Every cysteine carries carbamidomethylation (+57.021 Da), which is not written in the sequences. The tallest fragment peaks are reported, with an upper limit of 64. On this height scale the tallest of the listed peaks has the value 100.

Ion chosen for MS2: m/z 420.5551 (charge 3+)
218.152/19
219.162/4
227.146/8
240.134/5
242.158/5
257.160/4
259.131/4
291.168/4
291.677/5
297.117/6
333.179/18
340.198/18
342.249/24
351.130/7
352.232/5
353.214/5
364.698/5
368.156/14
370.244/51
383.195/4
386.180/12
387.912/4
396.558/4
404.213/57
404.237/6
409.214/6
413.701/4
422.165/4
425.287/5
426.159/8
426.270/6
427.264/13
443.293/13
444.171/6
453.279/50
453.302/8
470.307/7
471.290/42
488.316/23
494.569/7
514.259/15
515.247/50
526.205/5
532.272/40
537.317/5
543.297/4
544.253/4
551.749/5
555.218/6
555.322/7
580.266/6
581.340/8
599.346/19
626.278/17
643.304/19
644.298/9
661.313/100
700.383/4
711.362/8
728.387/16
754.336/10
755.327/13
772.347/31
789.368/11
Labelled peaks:
ion	m/z
y2 +AK	218.152
y3 +D	333.179
y4 +A	404.213
y5 +Q	532.272
y6 +E	661.313
y7 +Q	789.368
b3 +KGA	257.160
b4 +L	370.244
b5 +T	471.290
b6 +Q	599.346
b7 +E	728.387
b7++	364.698
y5-H2O	514.259
y5-NH3	515.247
y6-H2O	643.304
y7-NH3	772.347
y7-H2O++	386.180
b3-NH3	240.134
b4-H2O	352.232
b4-NH3	353.214
b5-H2O	453.279
b5-H2O++	227.146
b6-H2O	581.340
b7-NH3	711.362
a4	342.249
a5	443.293
internal EQAD	444.171
ID: KGALTQEQADAK
Confidence in the match: 99%
Also possible: none
PTMs: none | Elemental formula: C52H90N16O20 | Theoretical neutral mass: 1258.6517 Da | Mass error: -6.5 ppm | Explained intensity: 70% | Backbone bonds with an ion: 8 of 11 | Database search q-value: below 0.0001 | From protein: Small ribosomal subunit protein bS16 (rpsP, A0A1G5BCA0) | Protein positions: 91-102 | Precursor neutral mass: 1258.643 Da | Residues the ladder does not order: K1-A3, A11-K12

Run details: Organism: Flavobacterium sp. F52. The sample: material: whole cells; medium: minimal A medium with glucose. For digestion, trypsin was used. Mass spectrometer used: Orbitrap Fusion.